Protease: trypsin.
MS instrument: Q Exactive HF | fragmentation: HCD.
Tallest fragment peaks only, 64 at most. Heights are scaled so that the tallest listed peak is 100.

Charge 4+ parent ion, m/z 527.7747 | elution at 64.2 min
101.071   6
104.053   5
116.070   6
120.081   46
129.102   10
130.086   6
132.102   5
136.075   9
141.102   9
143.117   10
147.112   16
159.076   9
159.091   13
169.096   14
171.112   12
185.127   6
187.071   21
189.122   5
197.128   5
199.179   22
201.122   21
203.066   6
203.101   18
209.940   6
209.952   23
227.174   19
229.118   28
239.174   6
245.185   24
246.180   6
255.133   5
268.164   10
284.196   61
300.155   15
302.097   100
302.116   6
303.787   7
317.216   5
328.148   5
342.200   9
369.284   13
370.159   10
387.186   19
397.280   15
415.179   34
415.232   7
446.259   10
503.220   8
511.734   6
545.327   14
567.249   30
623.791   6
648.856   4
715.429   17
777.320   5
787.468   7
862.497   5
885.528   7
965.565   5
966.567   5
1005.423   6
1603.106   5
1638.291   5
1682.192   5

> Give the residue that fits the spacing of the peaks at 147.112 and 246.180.
Here the gap is 99.068, a match for valine (V) with its residue mass of 99.068.

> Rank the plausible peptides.
SDGGVHSHIDQLFGLVEAVK
Est. probability: 99%

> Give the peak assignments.
Imm-Q 101.07, Imm-F 120.08, y1-H2O 129.10, y1-NH3 130.09, y1 147.11, b2 203.07, y2 246.18, int VEA 300.16, y3 317.22, int LVE 342.20, y4 446.26, b10(2+) 503.22, y5 545.33, b11(2+) 567.25, b12(2+) 623.79, y7 715.43, b8 777.32, y8 862.50

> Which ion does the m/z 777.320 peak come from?
That's b8 at m/z 777.320, in other words the first 8 residues (SDGGVHSH), charge 1+.